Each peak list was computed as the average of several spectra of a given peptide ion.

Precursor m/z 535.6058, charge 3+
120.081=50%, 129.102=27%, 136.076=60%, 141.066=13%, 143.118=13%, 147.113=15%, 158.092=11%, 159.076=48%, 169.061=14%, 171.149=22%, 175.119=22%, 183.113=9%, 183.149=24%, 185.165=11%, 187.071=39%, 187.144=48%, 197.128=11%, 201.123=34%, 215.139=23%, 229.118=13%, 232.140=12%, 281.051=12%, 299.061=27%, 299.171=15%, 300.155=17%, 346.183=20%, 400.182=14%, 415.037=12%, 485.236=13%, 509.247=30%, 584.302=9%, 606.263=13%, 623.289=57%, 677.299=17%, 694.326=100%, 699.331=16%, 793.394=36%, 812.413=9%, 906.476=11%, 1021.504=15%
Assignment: DALGQVDIVANYNGR
Estimated probability: 0.99
Calculated mass: 1603.7954 Da | Matched intensity: 67% | Protein: 2-isopropylmalate synthase (leuA, P09151) | Residues: 459-473 | Protein's organism: Escherichia coli | Residues whose order the peaks leave open: D1-A2, G4-Q5
Ions assigned:
120.081=50% ?, 129.102=27% ?, 136.076=60% imm(Y), 141.066=13% ?, 143.118=13% ?, 147.113=15% ?, 158.092=11% y1-NH3, 159.076=48% a2, 169.061=14% b2-H2O, 171.149=22% ?, 175.119=22% y1, 183.113=9% ?, 183.149=24% ?, 185.165=11% ?, 187.071=39% b2, 187.144=48% ?, 197.128=11% ?, 201.123=34% internal DI-CO, 215.139=23% ?, 229.118=13% internal DI, 232.140=12% y2, 281.051=12% ?, 299.061=27% ?, 299.171=15% internal LGQ, 300.155=17% b3, 346.183=20% y3, 400.182=14% internal GQVD, 415.037=12% ?, 485.236=13% b5, 509.247=30% y4, 584.302=9% b6, 606.263=13% y5-NH3, 623.289=57% y5, 677.299=17% y6-NH3, 694.326=100% y6, 699.331=16% b7, 793.394=36% y7, 812.413=9% b8, 906.476=11% y8, 1021.504=15% y9

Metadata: This sample is of Escherichia coli origin. Tandem mass spectra were obtained by HCD.